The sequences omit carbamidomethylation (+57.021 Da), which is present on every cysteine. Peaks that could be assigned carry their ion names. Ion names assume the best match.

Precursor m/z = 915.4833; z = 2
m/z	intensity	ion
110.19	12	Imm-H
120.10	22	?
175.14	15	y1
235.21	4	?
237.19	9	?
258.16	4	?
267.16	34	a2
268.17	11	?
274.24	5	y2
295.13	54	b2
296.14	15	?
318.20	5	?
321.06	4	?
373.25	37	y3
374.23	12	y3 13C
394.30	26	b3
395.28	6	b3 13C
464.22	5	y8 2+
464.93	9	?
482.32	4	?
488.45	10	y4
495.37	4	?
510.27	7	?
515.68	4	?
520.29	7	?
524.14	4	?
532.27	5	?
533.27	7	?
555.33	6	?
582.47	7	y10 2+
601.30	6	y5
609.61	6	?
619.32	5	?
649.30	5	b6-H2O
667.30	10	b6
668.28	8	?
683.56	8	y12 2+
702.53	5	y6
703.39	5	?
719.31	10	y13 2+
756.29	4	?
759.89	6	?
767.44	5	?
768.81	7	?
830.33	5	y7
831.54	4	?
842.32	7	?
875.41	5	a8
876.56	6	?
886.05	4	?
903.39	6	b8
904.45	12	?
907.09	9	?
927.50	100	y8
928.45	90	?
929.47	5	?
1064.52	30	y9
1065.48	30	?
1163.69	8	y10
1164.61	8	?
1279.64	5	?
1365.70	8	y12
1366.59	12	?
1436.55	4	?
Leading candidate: FFVASDVHPQTLDVVR
Match confidence: 99%
Alternatives: none close
Elemental formula: C84H128N22O24; Calculated mass: 1828.9472 Da; Share of listed intensity explained: 53%; Bond coverage: 13 of 15; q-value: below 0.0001; Stretches of unproven order: S5-D6

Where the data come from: The proteins had been digested by trypsin. Data acquired on Orbitrap Fusion Lumos. Fragment m/z values are accurate only to about 0.5.